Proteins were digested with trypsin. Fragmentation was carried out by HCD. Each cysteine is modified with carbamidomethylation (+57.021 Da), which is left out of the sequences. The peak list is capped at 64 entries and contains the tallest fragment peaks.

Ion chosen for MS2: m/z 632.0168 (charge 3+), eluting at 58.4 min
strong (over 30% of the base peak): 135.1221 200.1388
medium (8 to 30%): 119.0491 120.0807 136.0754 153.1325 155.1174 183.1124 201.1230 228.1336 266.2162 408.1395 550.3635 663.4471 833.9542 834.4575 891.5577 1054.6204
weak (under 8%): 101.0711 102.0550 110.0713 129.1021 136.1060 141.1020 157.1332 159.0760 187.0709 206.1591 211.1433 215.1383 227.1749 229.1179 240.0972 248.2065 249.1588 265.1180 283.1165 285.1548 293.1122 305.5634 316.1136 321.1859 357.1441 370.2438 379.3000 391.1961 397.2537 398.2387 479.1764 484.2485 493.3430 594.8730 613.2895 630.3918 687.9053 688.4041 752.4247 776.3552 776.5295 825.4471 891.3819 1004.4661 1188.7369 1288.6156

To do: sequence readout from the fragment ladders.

Precursor (3+) at m/z 632.0168: neutral mass 1893.029 Da.

Series: y; read from: C-terminus; start: water plus a proton (19.018):
y1 153.1325: +134.1147 = K(+6.02)
y2 266.2162: +113.0837 = L/I
y3 379.3000: +113.0838 = L/I
y4 493.3430: +114.0430 = N
y5 550.3635: +57.0205 = G
y6 663.4471: +113.0836 = L/I
y7 776.5295: +113.0824 = L/I
y8 891.5577: +115.0282 = D
y9 1054.6204: +163.0627 = Y
y10 1188.7369: +134.1165 = K(+6.02)
Gap between the last y ion and the whole peptide (MH+): 705.30 = a gap, left open

The b-ion series, read from the N-terminus, with a start of 1.007 (one proton):
b2 228.1336: +227.1263 = a gap (could be A + R, or L/I + N, or Q + V, in either order)
b3 391.1961: +163.0625 = Y

The complement of y 1188.7369 lies 315.11 from b 391.1961: a gap (could be E + W, in either order)

Partial sequence: [227.1263 Da]Y[315.11 Da]K(+6)YDLLGNLLK(+6). I and L are not distinguished.

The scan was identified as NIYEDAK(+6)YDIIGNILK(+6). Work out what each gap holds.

NI weighs 227.127, for the gap of 227.1263.
EDA weighs 315.107, for the gap of 315.11.
Total: 1893.029 Da calculated, 1893.029 Da from the precursor.

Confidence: 99%
Assignments: y1 +K(+6) = 153.1325, y2 +L = 266.2162, y3 +I = 379.3000, y4 +N = 493.3430, y5 +G = 550.3635, y6 +I = 663.4471, y7 +I = 776.5295, y8 +D = 891.5577, y9 +Y = 1054.6204, y10 +K(+6) = 1188.7369, y10^2 = 594.8730, y11^2 +A = 630.3918, y12^2 +D = 687.9053, y13^2 +E = 752.4247, y14^2 +Y = 833.9542, b2 +NI = 228.1336, b3 +Y = 391.1961, y1-H2O = 135.1221, y1-NH3 = 136.1060, y2-H2O = 248.2065, y14-NH3^2 = 825.4471, a2 = 200.1388, int(DA-CO) = 159.0760, int(DA) = 187.0709, int(DI-CO) = 201.1230, int(AK(+6)) = 206.1591, int(II) = 227.1749, int(DI) = 229.1179, int(YE-CO) = 265.1180, int(IGN) = 285.1548, int(YE) = 293.1122, int(EDA) = 316.1136, int(DAK(+6)) = 321.1859, int(IIGN) = 398.2387, int(YED) = 408.1395, int(YEDA) = 479.1764, int(DAK(+6)Y) = 484.2485, immonium E = 102.0550, immonium Y = 136.0754, y12^2 13C = 688.4041, y14^2 13C = 834.4575